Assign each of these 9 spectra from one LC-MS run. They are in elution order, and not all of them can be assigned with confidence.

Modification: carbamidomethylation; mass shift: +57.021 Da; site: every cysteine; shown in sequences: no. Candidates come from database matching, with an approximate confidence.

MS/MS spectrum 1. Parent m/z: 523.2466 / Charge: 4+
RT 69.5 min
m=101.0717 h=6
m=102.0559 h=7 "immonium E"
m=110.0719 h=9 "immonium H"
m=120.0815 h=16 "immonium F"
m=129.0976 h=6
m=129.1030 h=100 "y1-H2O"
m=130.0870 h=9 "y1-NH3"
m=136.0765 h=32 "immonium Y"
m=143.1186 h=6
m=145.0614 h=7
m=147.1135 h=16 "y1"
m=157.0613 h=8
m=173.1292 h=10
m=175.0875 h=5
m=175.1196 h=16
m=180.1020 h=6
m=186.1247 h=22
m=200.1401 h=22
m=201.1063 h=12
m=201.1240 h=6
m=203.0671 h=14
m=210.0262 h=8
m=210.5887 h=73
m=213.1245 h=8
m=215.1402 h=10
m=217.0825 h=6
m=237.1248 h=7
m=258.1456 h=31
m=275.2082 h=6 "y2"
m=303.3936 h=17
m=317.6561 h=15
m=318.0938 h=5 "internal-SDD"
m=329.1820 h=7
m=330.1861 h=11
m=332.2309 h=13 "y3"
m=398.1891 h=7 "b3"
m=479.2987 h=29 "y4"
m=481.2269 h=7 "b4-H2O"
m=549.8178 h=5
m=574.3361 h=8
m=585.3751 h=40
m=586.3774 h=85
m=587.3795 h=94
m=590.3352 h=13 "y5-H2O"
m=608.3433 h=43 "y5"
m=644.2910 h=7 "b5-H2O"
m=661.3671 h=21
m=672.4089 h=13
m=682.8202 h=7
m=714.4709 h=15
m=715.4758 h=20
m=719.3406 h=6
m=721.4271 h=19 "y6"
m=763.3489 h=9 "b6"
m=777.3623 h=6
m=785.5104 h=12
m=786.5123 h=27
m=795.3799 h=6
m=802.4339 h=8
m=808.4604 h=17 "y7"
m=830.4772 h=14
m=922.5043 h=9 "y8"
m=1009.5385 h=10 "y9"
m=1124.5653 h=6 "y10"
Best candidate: LM(+15.99)HTYTSDDSNSIEFGKK at M+1, 0.98
Formula: C89H137N23O33S
Theoretical neutral mass: 2087.9470 Da
Backbone bonds with an ion: 12 of 17
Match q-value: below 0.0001
Organism: Drosophila melanogaster
Residues whose order the peaks leave open: L1-H3, T4-T6, S7-D8

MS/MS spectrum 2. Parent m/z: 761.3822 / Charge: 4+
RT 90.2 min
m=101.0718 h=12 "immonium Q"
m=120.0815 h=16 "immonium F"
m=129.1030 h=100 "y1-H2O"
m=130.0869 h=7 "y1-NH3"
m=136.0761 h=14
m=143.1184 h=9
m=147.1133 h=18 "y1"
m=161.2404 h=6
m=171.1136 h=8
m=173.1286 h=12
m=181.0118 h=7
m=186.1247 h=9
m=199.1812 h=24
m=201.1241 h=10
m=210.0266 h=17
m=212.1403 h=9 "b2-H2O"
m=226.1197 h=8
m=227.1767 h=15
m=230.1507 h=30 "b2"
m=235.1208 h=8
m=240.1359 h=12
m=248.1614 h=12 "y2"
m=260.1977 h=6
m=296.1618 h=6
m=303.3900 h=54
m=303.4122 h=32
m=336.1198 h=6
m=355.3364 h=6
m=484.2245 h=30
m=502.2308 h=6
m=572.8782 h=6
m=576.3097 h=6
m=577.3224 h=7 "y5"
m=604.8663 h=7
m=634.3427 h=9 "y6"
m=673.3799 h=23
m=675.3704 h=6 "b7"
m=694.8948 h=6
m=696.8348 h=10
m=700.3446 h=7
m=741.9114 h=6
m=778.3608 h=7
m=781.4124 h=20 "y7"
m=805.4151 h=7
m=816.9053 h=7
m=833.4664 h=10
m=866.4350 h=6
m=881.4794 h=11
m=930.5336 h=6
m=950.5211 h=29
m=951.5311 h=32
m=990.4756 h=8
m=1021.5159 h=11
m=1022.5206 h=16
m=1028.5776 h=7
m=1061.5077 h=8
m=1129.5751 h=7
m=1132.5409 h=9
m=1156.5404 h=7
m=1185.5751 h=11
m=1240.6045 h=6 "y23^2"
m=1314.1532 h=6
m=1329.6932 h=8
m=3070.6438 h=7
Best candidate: TKTSSGIEFNTAGHSNQESGKVFGSLETK at M+1, 0.90
Formula: C129H205N37O48
Theoretical neutral mass: 3040.4738 Da
Backbone bonds with an ion: 8 of 28
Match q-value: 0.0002
Organism: Drosophila melanogaster
Residues whose order the peaks leave open: T1-K2, T3-G6, E8-V22, S25-E27

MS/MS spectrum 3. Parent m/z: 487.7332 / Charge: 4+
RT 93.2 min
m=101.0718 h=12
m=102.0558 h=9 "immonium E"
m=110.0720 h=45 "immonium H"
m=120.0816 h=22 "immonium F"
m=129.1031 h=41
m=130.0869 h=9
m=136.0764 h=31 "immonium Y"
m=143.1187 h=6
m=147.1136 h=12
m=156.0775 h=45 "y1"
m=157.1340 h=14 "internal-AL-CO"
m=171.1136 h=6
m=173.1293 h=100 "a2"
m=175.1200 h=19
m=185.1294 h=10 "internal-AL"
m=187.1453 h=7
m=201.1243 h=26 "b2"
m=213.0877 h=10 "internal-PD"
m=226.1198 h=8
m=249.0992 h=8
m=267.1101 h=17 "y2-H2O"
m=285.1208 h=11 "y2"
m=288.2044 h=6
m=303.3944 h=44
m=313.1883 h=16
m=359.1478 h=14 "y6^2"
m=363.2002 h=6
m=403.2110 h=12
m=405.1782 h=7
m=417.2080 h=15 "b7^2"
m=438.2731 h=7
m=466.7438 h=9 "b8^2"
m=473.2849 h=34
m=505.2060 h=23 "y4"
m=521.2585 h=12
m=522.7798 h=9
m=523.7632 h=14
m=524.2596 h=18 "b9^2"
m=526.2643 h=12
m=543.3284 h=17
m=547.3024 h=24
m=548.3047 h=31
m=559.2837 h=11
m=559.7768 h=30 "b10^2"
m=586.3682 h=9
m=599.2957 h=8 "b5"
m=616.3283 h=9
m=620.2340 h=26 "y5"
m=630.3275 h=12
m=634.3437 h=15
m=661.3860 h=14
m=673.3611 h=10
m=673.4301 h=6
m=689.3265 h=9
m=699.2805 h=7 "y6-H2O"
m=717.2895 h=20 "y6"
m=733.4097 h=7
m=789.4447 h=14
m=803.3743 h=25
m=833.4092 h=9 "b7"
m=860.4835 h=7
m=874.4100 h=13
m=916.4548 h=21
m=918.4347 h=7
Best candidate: SLFHNPHVN(+0.98)ALPDGYEH, 0.85
Formula: C88H122N24O27
Theoretical neutral mass: 1946.8911 Da
Backbone bonds with an ion: 11 of 16
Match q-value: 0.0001
Organism: Drosophila melanogaster
Residues whose order the peaks leave open: S1-L2, F3-N5, P6-H7, G14-Y15

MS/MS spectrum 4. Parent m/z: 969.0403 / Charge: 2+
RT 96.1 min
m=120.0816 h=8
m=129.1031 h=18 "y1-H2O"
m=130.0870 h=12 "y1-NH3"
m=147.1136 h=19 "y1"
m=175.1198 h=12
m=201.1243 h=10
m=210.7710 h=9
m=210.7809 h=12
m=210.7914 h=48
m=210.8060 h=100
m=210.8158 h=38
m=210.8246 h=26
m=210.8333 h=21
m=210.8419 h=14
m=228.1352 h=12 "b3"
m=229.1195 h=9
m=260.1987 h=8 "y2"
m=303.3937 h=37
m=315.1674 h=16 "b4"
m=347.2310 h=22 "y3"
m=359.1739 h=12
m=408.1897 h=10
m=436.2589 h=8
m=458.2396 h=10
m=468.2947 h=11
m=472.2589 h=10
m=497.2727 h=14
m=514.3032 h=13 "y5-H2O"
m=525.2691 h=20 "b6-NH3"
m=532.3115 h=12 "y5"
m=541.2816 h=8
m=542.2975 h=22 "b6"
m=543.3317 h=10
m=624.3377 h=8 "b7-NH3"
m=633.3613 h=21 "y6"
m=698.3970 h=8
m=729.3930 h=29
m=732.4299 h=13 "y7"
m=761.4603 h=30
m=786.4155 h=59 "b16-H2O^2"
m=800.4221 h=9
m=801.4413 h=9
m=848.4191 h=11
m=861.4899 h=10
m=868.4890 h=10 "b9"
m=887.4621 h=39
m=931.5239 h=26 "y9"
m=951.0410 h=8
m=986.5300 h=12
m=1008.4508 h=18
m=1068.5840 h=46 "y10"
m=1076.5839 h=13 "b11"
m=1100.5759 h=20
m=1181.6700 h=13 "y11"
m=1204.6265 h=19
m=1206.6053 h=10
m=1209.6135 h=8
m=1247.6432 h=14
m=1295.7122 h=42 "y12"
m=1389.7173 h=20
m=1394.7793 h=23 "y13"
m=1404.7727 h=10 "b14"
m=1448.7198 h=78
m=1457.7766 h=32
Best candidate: AGVSNLVNIHAQVTGQSIK at M+1, 0.99
Formula: C83H142N26O27
Theoretical neutral mass: 1935.0538 Da
Backbone bonds with an ion: 14 of 18
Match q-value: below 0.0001
Organism: Drosophila melanogaster
Residues whose order the peaks leave open: A1-V3, N5-L6, G15-Q16

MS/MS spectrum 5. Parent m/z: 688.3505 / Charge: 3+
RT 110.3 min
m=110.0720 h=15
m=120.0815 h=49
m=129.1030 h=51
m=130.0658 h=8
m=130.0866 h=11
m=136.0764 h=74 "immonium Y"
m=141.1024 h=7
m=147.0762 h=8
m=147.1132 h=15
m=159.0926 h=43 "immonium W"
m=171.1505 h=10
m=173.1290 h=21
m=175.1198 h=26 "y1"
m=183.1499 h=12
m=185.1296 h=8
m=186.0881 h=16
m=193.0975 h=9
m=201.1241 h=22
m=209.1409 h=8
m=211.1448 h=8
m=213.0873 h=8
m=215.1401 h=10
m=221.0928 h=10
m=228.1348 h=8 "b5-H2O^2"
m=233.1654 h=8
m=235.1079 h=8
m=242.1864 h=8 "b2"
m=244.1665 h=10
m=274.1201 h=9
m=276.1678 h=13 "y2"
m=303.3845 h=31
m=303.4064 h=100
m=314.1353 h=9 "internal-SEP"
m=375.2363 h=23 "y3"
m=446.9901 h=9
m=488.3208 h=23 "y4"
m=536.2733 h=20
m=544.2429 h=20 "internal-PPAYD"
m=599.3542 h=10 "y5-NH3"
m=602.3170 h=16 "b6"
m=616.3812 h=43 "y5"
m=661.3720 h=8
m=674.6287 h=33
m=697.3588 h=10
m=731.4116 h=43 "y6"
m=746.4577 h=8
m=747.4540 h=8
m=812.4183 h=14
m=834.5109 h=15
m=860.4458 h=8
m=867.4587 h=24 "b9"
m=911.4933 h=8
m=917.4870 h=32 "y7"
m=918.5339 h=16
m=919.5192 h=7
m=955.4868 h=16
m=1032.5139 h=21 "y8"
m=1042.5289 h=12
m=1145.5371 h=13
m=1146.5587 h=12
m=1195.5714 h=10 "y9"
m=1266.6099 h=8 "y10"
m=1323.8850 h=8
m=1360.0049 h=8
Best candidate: LKSGSEPPAYDWDQLVTR at M+1, 0.99
Formula: C92H140N24O30
Theoretical neutral mass: 2061.0167 Da
Backbone bonds with an ion: 12 of 17
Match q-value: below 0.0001
Organism: Drosophila melanogaster
Residues whose order the peaks leave open: L1-K2, S3-E6

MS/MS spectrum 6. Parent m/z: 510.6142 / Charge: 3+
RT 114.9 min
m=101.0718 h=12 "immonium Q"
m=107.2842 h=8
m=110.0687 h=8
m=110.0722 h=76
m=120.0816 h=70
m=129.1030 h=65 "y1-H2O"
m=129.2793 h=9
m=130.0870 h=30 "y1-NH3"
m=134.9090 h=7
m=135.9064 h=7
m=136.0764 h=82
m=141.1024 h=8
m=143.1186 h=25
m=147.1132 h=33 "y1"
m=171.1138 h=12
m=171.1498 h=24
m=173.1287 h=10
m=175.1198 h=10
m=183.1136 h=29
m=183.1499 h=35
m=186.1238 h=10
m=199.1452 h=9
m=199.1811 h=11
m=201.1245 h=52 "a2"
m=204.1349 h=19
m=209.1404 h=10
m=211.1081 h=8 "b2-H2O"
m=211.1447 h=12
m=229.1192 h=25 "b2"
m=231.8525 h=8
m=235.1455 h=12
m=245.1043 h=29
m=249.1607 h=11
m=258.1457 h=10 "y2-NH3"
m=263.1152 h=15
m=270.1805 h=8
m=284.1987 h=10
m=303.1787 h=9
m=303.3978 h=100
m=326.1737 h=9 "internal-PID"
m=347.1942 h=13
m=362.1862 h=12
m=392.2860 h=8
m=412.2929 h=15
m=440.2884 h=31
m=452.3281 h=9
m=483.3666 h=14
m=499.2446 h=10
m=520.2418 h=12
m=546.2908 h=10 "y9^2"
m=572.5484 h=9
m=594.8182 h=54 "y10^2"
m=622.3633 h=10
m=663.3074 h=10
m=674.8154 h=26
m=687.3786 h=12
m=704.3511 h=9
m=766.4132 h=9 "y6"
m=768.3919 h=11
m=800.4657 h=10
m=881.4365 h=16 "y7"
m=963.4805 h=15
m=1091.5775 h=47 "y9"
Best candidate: EVLPPIDLVEQQK plus a sodium ion in place of a proton (+21.982 Da), site not determined, 0.90
Organism: Drosophila melanogaster

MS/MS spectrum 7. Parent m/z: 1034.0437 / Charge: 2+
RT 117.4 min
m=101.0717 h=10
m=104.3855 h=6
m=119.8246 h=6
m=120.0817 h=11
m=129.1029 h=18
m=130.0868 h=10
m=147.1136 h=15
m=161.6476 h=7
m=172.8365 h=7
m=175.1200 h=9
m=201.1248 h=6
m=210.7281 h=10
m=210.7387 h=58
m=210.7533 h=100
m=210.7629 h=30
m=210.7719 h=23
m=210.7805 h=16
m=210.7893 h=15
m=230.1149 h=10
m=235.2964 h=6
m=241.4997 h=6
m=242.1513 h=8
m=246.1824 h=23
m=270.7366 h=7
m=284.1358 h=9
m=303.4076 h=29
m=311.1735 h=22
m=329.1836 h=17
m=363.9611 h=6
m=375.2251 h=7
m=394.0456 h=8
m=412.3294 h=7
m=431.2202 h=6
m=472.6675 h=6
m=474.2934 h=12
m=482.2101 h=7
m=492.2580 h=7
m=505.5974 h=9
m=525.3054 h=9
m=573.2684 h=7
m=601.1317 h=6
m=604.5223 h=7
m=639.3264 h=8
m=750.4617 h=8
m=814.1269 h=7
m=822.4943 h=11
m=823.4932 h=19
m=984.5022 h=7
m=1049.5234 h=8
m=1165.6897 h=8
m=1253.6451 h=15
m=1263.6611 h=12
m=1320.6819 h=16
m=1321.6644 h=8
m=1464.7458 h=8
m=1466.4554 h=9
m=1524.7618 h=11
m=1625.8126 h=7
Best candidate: no confident match

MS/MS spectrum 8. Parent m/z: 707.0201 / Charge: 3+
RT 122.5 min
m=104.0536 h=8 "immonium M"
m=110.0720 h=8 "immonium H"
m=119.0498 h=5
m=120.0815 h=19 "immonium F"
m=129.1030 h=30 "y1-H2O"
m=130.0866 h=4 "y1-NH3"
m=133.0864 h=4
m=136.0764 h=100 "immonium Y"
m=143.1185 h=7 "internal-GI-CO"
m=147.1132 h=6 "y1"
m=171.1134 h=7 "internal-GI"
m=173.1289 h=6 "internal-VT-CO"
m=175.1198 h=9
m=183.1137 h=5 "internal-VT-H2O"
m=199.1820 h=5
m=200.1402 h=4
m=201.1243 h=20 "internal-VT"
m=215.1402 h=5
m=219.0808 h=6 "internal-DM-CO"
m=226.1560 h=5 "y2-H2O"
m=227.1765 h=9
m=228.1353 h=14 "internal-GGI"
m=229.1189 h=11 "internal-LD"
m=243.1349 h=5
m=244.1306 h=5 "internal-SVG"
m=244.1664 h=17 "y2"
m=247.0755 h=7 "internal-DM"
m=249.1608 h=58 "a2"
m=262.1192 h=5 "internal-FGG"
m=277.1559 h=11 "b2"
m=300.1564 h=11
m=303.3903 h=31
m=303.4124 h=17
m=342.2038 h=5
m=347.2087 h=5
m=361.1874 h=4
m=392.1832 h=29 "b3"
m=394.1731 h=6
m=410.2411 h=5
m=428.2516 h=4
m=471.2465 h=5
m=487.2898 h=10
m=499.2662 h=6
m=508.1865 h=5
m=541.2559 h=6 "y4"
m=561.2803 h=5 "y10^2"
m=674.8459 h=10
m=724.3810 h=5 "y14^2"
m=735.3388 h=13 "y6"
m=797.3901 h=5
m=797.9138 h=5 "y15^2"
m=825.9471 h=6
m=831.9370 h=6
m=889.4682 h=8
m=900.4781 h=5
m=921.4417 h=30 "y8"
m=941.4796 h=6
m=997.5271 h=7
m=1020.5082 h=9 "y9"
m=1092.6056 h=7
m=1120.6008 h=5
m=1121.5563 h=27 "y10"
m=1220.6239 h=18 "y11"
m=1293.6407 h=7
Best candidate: YLDMFGGIVTVSVGHCHPK at M+2, 0.99
Formula: C95H145N25O26S2
Theoretical neutral mass: 2116.0234 Da
Backbone bonds with an ion: 12 of 18
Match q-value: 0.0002
Residues whose order the peaks leave open: Y1-L2, G6-I8, S12-V13, G14-H15, C16-H17

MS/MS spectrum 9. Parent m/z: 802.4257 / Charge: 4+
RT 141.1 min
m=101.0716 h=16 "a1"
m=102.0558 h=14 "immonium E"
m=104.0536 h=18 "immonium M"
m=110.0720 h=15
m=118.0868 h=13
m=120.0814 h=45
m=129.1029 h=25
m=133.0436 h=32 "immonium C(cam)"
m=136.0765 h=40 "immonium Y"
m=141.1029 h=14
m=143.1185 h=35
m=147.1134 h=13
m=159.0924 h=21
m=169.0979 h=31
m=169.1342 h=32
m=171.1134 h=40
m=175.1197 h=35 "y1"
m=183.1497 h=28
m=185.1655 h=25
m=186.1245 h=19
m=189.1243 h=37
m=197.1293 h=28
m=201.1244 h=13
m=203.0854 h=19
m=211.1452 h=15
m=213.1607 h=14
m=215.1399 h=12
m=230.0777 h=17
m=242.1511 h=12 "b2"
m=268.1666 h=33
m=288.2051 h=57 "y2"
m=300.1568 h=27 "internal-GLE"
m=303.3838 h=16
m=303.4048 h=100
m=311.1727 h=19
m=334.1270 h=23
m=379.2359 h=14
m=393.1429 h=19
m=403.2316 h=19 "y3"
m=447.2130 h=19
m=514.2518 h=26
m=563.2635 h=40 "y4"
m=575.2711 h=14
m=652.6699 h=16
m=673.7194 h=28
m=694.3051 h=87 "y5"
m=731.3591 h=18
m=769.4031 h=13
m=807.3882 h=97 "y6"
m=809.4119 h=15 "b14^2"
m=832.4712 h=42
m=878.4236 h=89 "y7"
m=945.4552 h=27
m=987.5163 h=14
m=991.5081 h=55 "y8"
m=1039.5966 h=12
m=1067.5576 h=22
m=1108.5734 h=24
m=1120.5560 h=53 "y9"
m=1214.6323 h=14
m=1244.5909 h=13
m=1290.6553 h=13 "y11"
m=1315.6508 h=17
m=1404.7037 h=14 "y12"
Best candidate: QIKKPVVCGINGYCIANGLELALMCDLR at M+1, 0.45; or QIKKPVVCGIN(+0.98)GYCIANGLELALMCDLR, 0.25; or QIKKPVVCGINGYCIAN(+0.98)GLELALMCDLR, 0.20
Organism: Drosophila melanogaster

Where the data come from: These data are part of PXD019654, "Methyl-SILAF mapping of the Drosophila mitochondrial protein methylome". Derived from Drosophila melanogaster. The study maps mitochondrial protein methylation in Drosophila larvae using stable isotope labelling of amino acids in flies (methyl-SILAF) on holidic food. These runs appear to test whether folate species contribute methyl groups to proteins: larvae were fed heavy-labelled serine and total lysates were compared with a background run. Enzyme used for proteolysis: trypsin. The data were collected using HCD fragmentation.